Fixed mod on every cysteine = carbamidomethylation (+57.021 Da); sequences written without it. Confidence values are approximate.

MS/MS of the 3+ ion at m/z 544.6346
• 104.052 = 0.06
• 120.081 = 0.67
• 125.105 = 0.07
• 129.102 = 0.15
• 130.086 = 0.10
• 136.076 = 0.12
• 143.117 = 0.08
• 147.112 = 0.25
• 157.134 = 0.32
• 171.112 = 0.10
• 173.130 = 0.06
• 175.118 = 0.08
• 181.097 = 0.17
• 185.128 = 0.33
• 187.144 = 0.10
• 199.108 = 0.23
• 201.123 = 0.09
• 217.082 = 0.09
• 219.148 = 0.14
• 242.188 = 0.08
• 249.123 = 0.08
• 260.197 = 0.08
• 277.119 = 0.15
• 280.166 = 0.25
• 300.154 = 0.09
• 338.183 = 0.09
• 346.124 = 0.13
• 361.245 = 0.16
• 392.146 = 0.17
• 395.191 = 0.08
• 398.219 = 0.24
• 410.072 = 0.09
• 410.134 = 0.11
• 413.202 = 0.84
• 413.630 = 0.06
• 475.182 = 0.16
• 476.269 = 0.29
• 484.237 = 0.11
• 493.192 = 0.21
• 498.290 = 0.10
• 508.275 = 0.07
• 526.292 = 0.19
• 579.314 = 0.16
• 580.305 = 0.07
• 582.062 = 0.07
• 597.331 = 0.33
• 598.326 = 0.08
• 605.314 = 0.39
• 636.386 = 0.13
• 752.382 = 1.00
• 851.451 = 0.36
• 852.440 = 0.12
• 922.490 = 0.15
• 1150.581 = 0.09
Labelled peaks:
752.382 y(6)
413.202 PTVD internal
120.081 immonium F
605.314 y(5)
851.451 y(7)
185.128 b(2)
597.331 b(6)
157.134 a(2)
476.269 y(4)
147.112 y(1)
199.108 PT internal
493.192 FEDT internal
392.146 FED internal
181.097 PT-H2O internal
361.245 y(3)
579.314 b(6)-H2O
129.102 y(1)-H2O
922.490 y(8)
277.119 FE internal
346.124 EDT internal
171.112 AV internal
130.086 y(1)-NH3
217.082 DT internal
300.154 DLA internal
201.123 TV internal
260.197 y(2)
143.117 AV-CO internal
242.188 y(2)-H2O
249.123 FE-CO internal
173.130 TV-CO internal
Interpretation: IAPTVDLAVFEDTIK (prob. 99%)
Error: +0.1 ppm
Matched intensity: 73%
Cleavages seen: 10 of 14
Observed mass: 1630.882 Da
Residues the ladder does not order: I1-A2, P3-D6

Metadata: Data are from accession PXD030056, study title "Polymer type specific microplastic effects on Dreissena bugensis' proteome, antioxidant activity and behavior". The sample derives from Dreissena rostriformis bugensis. The peptides come from proteins digested with trypsin. The data come from Q Exactive HF-X.